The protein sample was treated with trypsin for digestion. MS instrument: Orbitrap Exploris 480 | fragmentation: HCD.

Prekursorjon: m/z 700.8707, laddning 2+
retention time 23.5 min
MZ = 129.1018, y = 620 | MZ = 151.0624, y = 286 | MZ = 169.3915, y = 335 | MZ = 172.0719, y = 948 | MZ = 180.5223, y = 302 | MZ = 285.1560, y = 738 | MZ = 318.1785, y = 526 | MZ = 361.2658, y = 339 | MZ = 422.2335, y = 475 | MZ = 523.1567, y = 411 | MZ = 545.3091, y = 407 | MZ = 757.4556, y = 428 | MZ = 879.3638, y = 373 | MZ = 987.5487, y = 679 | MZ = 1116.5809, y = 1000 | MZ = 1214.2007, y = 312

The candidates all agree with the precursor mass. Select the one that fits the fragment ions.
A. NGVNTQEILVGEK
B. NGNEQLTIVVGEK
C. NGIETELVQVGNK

Final answer: C, NGIETELVQVGNK.

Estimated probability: 99%
Identified fragments: 318.1785 -> y3 +GNK; 545.3091 -> y5 +QV; 757.4556 -> y7 +LV; 987.5487 -> y9 +TE; 1116.5809 -> y10 +E; 172.0719 -> b2 +NG; 285.1560 -> b3 +I; 129.1018 -> y1-H2O